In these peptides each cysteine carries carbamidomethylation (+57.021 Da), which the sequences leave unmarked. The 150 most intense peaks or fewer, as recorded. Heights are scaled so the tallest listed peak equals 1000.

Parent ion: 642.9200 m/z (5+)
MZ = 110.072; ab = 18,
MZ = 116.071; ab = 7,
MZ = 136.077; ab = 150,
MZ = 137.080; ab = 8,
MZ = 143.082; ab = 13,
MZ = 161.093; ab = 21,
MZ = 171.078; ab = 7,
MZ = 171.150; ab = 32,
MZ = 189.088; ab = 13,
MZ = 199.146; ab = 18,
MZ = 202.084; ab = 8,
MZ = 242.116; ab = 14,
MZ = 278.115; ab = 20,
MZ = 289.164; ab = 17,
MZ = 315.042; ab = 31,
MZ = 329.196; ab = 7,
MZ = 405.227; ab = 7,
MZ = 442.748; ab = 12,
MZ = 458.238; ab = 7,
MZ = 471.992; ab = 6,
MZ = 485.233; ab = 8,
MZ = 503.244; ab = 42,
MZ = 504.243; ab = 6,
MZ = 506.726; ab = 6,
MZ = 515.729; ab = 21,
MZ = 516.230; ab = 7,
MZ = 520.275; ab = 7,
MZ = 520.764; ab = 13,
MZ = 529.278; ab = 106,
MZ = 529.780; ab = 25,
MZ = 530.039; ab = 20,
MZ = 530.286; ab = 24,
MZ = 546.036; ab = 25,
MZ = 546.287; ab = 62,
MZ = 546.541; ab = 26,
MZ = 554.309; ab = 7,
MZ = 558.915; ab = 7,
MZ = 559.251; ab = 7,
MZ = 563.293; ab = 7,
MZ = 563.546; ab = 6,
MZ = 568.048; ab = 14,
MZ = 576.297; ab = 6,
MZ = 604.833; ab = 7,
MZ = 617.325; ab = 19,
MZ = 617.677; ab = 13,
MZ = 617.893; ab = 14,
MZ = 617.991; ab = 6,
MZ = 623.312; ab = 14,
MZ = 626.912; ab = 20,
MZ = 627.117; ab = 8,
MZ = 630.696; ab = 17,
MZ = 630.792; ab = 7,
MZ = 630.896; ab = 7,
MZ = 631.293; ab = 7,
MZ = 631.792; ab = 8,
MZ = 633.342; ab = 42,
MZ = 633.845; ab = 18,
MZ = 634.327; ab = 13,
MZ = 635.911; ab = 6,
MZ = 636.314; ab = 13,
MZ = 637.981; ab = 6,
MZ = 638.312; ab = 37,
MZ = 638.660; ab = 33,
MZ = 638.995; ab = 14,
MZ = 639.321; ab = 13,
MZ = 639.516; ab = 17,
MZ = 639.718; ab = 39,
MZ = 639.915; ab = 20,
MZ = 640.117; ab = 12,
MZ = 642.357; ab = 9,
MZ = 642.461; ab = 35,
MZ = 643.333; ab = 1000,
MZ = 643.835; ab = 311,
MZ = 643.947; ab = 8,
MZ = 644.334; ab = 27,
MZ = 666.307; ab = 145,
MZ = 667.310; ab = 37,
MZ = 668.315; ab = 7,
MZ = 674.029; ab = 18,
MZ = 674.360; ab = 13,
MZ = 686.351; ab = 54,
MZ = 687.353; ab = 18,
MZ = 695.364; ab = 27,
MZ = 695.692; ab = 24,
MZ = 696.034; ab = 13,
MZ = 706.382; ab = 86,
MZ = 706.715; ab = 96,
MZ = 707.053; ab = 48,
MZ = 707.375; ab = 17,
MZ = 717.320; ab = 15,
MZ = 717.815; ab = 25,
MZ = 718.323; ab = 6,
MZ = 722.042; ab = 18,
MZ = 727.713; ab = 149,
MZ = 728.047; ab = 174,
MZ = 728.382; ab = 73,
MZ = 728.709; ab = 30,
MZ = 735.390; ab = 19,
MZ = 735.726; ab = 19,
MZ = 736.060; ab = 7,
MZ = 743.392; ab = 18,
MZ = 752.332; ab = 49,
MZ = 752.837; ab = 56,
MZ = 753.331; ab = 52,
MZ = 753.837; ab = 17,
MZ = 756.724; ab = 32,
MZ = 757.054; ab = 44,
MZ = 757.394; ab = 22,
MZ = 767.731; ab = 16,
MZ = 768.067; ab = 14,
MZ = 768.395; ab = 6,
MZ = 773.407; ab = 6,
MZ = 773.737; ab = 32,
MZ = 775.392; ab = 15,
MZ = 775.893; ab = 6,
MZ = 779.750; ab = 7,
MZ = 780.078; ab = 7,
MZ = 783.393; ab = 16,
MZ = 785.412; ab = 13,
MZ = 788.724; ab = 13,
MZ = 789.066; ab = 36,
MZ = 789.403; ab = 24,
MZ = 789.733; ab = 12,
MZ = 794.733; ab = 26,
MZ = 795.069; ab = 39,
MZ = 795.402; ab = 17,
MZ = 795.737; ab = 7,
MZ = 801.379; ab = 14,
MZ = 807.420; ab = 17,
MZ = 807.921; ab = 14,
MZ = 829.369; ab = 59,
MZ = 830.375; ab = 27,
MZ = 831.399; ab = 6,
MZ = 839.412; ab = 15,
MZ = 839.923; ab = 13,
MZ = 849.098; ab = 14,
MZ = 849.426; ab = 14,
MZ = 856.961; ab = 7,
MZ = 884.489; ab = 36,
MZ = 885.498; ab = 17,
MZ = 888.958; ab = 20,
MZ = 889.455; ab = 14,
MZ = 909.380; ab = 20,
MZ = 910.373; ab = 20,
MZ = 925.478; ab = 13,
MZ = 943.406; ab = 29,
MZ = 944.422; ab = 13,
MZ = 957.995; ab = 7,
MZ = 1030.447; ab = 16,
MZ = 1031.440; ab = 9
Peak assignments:
* 554.309 = y10^2+
* 604.833 = y11^2+
* 633.342 = y12^2+
* 775.392 = y14^2+
* 839.412 = y15^2+
* 888.958 = y16^2+
* 638.660 = y17^3+
* 695.364 = y19^3+
* 727.713 = y20^3+
* 756.724 = y21^3+
* 794.733 = y22^3+
* 849.098 = y23^3+
* 503.244 = b5
* 666.307 = b6
* 829.369 = b7
* 943.406 = b8
* 1030.447 = b9
* 515.729 = b9^2+
* 831.399 = b15^2+
* 743.392 = y14-64^2+
* 807.420 = y15-64^2+
* 856.961 = y16-64^2+
* 485.233 = b5-18
* 506.726 = b9-18^2+
* 638.312 = a6
* 801.379 = a7
* 639.516 = precursor-17^5+
* 242.116 = internal-SPG
* 405.227 = internal-PGLH
* 110.072 = H immonium
* 136.077 = Y immonium
* 137.080 = Y immonium 13C
* 504.243 = b5 13C
* 516.230 = b9^2+ 13C
* 633.845 = y12^2+ 13C
* 638.995 = y17^3+ 13C
* 639.321 = a6 13C
* 639.718 = precursor-17^5+ 13C
* 639.915 = precursor-17^5+ 13C2
* 640.117 = precursor-17^5+ 13C3
* 667.310 = b6 13C
* 668.315 = b6 13C2
* 728.047 = y20^3+ 13C
* 728.382 = y20^3+ 13C2
* 757.054 = y21^3+ 13C
* 757.394 = y21^3+ 13C2
* 775.893 = y14^2+ 13C
* 795.069 = y22^3+ 13C
* 795.402 = y22^3+ 13C2
* 795.737 = y22^3+ 13C3
* 807.921 = y15-64^2+ 13C
* 830.375 = b7 13C
* 849.426 = y23^3+ 13C
* 889.455 = y16^2+ 13C
First choice: RAGMSYYNSPGLHVQHM[Oxidation]GTSHGITRPSPR (good)
Modified residues: oxidation on M17; Error: +8.6 ppm; Explained intensity: 34%; Taxon: Homo sapiens; Observed mass: 3209.564 Da; Order not shown by the fragments: R1-S5, G11-L12, H16-M17, S20-R29

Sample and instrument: This sample is of Homo sapiens origin. MS/MS fragmentation: HCD.